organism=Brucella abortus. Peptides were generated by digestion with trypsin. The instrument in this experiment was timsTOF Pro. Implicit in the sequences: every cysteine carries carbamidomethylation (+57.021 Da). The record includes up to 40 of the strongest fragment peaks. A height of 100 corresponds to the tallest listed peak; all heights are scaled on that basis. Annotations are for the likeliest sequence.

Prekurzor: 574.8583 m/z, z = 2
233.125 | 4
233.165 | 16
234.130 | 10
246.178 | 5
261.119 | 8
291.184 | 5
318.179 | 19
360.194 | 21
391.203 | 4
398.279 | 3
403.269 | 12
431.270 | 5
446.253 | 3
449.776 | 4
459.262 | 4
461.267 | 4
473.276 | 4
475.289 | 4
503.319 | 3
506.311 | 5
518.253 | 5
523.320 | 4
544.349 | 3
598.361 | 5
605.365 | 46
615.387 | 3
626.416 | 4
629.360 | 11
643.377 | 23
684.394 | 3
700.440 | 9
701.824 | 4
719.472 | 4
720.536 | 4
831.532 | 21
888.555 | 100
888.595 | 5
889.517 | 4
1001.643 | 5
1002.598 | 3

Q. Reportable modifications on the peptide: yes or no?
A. The answer is no.

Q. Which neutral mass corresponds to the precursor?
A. Computed: 1147.702 Da. Method: (m/z − 1.00728) × 2.

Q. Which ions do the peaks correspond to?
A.
246.178	y2 +VK
605.365	y5 +PYV
831.532	y7 +LL
888.555	y8 +G
1001.643	y9 +L
318.179	b3 +FLG
431.270	b4 +L
544.349	b5 +L
1002.598	b9
233.165	a2
403.269	a4
360.194	internal PYV
459.262	internal PYVV
473.276	internal LPYV

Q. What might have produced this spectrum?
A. FLGLLPYVVK - almost certain, 99%